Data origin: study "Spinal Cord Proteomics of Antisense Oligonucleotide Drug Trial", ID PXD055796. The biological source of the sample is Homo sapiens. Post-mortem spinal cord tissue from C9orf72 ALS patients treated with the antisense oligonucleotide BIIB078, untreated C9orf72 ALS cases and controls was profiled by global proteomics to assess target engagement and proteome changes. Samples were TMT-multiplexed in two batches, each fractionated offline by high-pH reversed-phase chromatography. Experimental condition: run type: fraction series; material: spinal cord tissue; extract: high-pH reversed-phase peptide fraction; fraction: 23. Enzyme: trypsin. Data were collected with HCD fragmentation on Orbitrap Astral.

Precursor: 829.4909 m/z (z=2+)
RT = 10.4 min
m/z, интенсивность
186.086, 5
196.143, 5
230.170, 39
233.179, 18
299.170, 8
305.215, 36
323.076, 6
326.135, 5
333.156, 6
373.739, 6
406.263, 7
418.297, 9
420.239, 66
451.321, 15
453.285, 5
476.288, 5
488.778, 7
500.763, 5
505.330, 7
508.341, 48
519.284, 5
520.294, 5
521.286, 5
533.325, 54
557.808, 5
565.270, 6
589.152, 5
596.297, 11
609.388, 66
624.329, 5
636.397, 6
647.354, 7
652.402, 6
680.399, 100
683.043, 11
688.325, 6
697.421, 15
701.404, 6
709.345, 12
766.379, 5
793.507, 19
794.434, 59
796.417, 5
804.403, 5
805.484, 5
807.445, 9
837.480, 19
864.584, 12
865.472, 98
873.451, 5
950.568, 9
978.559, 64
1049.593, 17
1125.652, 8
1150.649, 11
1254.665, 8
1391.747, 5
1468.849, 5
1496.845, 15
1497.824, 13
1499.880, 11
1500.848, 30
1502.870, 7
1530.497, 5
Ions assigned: 680.399 b3, 865.472 b5, 420.239 b1, 609.388 y3, 978.559 b6, 794.434 b4, 533.325 b2, 508.341 y2, 305.215 tag ion, 837.480 a5, 793.507 y5, 1049.593 b7, 451.321 y1, 1150.649 b8, 950.568 a6, 1125.652 y8, 299.170 int NAI, 505.330 a2, 652.402 a3, 333.156 int FNA, 186.086 int NA
Candidates:
  (+304.21)-DLFNAIATGK(+304.21)	99%
Formula: C63[13C]14H126N14[15N]4O21; Precursor error: -1.4 ppm; Bonds covered: 9 of 9; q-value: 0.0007; Organism: Homo sapiens